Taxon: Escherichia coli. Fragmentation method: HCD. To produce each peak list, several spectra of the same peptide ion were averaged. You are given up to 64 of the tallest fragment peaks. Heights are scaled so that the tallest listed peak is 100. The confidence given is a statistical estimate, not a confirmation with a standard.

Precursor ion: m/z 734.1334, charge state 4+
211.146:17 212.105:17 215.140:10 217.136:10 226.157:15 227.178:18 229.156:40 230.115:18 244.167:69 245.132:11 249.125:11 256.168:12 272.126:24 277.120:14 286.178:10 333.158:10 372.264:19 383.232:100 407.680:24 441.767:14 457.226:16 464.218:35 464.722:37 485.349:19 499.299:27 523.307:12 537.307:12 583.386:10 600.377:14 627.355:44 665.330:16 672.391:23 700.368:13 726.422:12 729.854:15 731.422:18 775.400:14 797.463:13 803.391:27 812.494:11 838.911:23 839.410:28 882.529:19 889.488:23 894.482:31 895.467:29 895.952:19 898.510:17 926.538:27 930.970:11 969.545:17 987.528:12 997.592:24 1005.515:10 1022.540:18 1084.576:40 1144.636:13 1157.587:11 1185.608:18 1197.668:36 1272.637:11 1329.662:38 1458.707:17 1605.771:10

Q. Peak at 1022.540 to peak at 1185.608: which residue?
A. The gap equals 163.068 and corresponds to tyrosine (Y), which has a residue mass of 163.063.

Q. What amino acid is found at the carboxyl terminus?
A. Lysine, K.

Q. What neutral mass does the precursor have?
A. It is 2932.504 Da, since (m/z − 1.00728) × 4 gives that value.

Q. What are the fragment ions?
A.
m/z 244.167: y2
m/z 372.264: y3
m/z 485.349: y4
m/z 600.377: y5
m/z 731.422: y6
m/z 894.482: y7
m/z 1022.540: y8
m/z 1185.608: y9
m/z 1272.637: y10
m/z 1329.662: y11
m/z 665.330: y11^2+
m/z 1458.707: y12
m/z 729.854: y12^2+
m/z 1605.771: y13
m/z 803.391: y13^2+
m/z 838.911: y14^2+
m/z 930.970: y16^2+
m/z 227.178: b2
m/z 583.386: b5
m/z 812.494: b7
m/z 926.538: b8
m/z 537.307: b9^2+
m/z 1144.636: b10
m/z 226.157: y2-H2O
m/z 1005.515: y8-NH3
m/z 256.168: internal-ALA
m/z 333.158: internal-NFA
m/z 839.410: y14^2+ 13C

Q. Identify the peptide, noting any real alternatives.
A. LIKEVTQNFALAFEGSYQYMDLKPK
Reliability: 99%